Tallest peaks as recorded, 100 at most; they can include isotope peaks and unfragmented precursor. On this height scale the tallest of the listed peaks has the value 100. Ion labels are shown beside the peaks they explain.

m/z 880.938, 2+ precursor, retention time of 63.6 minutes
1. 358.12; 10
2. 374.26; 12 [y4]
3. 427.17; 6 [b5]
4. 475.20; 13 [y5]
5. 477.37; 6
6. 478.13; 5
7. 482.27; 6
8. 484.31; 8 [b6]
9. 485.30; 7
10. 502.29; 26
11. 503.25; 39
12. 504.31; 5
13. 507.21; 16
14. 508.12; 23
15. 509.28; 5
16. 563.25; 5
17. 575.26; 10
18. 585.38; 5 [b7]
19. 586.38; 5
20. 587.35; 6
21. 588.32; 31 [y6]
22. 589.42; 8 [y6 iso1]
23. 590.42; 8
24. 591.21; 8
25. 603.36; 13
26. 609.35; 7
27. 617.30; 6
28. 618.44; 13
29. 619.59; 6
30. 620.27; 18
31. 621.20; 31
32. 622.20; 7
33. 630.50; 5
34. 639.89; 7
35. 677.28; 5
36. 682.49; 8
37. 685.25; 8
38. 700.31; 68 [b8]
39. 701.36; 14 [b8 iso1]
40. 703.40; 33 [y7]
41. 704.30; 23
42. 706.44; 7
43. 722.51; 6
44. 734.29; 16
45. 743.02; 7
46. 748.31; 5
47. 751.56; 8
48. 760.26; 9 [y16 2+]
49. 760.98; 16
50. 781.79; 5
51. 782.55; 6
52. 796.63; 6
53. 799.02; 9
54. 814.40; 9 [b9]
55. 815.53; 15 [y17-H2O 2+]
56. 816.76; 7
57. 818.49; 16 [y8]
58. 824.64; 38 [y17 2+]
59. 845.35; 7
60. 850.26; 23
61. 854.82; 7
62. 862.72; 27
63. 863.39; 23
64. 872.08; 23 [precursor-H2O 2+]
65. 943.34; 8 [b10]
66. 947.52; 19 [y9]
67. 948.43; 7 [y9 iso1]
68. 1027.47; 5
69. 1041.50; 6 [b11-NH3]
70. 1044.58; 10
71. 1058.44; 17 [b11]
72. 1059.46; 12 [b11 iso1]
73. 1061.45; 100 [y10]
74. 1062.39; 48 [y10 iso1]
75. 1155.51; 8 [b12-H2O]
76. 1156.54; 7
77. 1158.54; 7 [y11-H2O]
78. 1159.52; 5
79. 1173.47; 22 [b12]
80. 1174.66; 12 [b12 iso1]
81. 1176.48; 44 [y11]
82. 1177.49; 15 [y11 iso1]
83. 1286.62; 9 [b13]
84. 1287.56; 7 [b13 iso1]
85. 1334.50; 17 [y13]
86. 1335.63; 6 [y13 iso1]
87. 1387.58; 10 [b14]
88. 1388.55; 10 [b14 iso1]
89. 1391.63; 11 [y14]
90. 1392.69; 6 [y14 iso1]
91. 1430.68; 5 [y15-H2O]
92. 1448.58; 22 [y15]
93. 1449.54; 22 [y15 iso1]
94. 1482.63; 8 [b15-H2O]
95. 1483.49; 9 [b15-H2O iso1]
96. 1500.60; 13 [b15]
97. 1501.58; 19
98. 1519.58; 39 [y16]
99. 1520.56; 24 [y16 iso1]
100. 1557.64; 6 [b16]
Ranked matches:
- IKAGGGTN[Deamidated]NEDDLTLGGK, probability 0.95
PTMs: deamidation on N8; Chemical formula: C72H121N21O30; Calculated mass: 1759.8588 Da; Intensity explained: 60%; Bonds covered: 16 of 17; Precursor neutral mass: 1759.861 Da; Order not fixed by the main ion series: G17-K18

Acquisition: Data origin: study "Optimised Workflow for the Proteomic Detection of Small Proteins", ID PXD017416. Sample conditions: organism: Bacillus subtilis; strain: 168 trp+; material: cells; extract: Arg-C digest; method: LTQ Orbitrap Elite, CID. Fragmentation type: CID. Low-resolution MS/MS; allow 0.5 m/z on fragment masses.